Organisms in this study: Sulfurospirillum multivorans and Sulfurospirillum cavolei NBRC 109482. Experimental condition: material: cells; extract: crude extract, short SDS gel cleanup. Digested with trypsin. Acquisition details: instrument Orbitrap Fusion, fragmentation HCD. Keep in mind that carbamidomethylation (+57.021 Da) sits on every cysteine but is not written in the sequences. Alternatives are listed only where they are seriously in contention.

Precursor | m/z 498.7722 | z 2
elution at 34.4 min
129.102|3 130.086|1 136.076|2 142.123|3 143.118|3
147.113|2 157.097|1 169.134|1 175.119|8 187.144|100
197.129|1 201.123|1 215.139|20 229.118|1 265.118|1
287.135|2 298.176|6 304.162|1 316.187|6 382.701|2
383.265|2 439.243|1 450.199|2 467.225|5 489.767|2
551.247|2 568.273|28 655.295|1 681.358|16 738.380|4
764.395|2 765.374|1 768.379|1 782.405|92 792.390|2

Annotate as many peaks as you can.
y1 +R 175.119, y2 +E 304.162, y3 +Y 467.225, y4 +T 568.273, y5 +I 681.358, y6 +T 782.405, b2 +TI 215.139, b3 +T 316.187, y2-NH3 287.135, y3-NH3 450.199, y4-NH3 551.247, y6-H2O 764.395, y6-NH3 765.374, y6-H2O 2+ 382.701, y7-H2O 2+ 439.243, b2-H2O 197.129, b3-H2O 298.176, a2 187.144, parent-H2O 2+ 489.767, internal-TY 265.118, immonium Y 136.076

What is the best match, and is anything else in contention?
TITITYER
Chance of being right: 0.99

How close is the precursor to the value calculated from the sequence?
The theoretical m/z is 498.7717, which gives an error of +1.1 ppm.

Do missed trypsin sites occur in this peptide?
Zero.

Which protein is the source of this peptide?
Periplasmic serine endoprotease (SMUL_1965, A0AA86ALV4, Sulfurospirillum multivorans), residues 345 to 352.